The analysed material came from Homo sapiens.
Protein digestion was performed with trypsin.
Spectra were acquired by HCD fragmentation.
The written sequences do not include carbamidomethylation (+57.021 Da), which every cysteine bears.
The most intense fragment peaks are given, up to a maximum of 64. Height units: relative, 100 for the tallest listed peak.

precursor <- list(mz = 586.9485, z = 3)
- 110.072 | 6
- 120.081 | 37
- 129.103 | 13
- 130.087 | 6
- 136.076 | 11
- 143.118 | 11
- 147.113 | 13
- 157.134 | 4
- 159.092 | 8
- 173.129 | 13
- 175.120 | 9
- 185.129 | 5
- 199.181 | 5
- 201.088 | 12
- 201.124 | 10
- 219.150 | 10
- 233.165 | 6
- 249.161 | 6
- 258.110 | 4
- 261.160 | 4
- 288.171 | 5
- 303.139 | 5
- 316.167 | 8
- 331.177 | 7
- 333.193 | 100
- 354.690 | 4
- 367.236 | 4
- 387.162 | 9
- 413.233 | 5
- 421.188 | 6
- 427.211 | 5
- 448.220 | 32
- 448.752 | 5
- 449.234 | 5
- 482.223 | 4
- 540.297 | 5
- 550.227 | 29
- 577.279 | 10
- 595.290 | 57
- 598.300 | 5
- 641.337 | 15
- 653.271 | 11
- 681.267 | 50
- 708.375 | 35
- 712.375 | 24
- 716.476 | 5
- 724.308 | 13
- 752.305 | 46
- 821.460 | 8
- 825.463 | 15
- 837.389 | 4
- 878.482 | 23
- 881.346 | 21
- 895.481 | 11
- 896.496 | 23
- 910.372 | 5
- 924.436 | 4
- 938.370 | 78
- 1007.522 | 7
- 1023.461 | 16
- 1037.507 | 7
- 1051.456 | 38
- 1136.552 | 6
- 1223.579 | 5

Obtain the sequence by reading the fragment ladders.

Precursor (3+) at m/z 586.9485: neutral mass 1757.824 Da.

The y ladder begins at 19.018 (water plus a proton) and is read from the C-terminus:
y1 147.113: +128.095 = K
y2 333.193: +186.080 = W
y3 448.220: +115.027 = a mass that would fit D
y4 595.290: +147.070 = F
y5 708.375: +113.085 = L/I
y6 821.460: +113.085 = L/I
y7 878.482: +57.022 = G
y8 1007.522: +129.040 = E
How far from the last y ion to MH+? 751.31 = a stretch of undetermined residues

b-ion series, N-terminus onward, starting at 1.007 (a proton):
b ion 387.162: +386.155 = a stretch of undetermined residues
b ion 550.227: +163.065 = Y
b ion 681.267: +131.040 = M
b ion 752.305: +71.038 = A
b ion 881.346: +129.041 = E
b ion 938.370: +57.024 = G
b ion 1051.456: +113.086 = L/I

The steps fix [386.155 Da]YMAEGLLF[115.027 Da]WK, where a mass stands for residues that they leave open. I and L are not distinguished.

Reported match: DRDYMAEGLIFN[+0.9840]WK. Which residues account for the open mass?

The gap of 386.155 is DRD, calculated 386.155.
The gap of 115.027 is N[+0.9840], calculated 115.027.
The peptide's calculated mass is 1757.808 Da.

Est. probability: 0.99
Assignments: immonium F 120.081 | y1-18 129.103 | y1-17 130.087 | immonium Y 136.076 | y1 147.113 | immonium W 159.092 | internal AE 201.088 | internal IF-28 233.165 | internal AEG 258.110 | internal IF 261.160 | y2-17 316.167 | y2 333.193 | y5^2 354.690 | b3 387.162 | y3 448.220 | b4 550.227 | y4-18 577.279 | y4 595.290 | a5 653.271 | b5 681.267 | y5 708.375 | a6 724.308 | b6 752.305 | y6 821.460 | y7 878.482 | b7 881.346 | a8 910.372 | b8 938.370 | y8 1007.522 | a9 1023.461 | b9 1051.456